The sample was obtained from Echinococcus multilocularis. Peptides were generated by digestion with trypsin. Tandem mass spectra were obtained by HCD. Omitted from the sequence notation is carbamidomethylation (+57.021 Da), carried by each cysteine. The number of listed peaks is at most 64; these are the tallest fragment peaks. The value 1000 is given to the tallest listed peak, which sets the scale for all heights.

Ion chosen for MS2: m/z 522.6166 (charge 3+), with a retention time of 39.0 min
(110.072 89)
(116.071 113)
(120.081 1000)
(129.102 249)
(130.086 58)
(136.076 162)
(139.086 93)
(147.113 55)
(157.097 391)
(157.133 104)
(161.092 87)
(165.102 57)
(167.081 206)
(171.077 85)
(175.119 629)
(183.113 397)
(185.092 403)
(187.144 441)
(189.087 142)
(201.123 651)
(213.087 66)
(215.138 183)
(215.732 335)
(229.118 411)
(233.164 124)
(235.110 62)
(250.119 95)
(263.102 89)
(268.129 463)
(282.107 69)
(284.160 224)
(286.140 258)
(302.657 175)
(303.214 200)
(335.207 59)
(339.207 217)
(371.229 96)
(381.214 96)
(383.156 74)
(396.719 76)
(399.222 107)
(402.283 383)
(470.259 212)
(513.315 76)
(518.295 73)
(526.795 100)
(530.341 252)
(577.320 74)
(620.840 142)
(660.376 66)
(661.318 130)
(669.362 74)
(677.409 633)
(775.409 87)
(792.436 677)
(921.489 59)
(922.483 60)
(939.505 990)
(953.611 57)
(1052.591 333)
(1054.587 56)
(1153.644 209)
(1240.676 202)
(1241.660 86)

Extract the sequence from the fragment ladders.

A precursor at m/z 522.6166 with charge 3+ means a neutral mass of 1564.828 Da.

y ladder (C-terminus first), start = water + proton (19.018):
y1 175.119: +156.101 = R
y2 303.214: +128.095 = K
y3 402.283: +99.069 = V
y4 530.341: +128.058 = Q
y5 677.409: +147.068 = F
y6 792.436: +115.027 = D
y7 939.505: +147.069 = F
y8 1052.591: +113.086 = L/I
y9 1153.644: +101.053 = T
y10 1240.676: +87.032 = S
Remaining mass between the last y ion and MH+: 325.16 = residues not identified by this step

What the steps support is {325.16}STLFDFQVKR; they leave the rest open. Mass does not tell L from I, so L stands for either.

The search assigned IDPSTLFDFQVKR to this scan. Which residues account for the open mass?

The gap of 325.16 is IDP, calculated 325.164.
Total: 1564.825 Da calculated, 1564.828 Da from the precursor.

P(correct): 99%
Annotated peaks: 175.119 y1 | 303.214 y2 | 402.283 y3 | 530.341 y4 | 677.409 y5 | 339.207 y5²⁺ | 792.436 y6 | 396.719 y6²⁺ | 939.505 y7 | 470.259 y7²⁺ | 1052.591 y8 | 526.795 y8²⁺ | 1153.644 y9 | 577.320 y9²⁺ | 1240.676 y10 | 620.840 y10²⁺ | 669.362 y11²⁺ | 229.118 b2 | 513.315 y4-NH3 | 660.376 y5-NH3 | 775.409 y6-NH3 | 921.489 y7-H2O | 922.483 y7-NH3 | 201.123 a2 | 157.097 PS-CO internal | 161.092 ST-CO internal | 167.081 PS-H2O internal | 171.077 ST-H2O internal | 185.092 PS internal | 187.144 TL-CO internal | 189.087 ST internal | 213.087 DP internal | 215.138 TL internal | 235.110 FD-CO internal | 263.102 FD internal | 268.129 PST-H2O internal | 286.140 PST internal | 399.222 PSTL internal | 661.318 PSTLFD internal | 120.081 imm(F)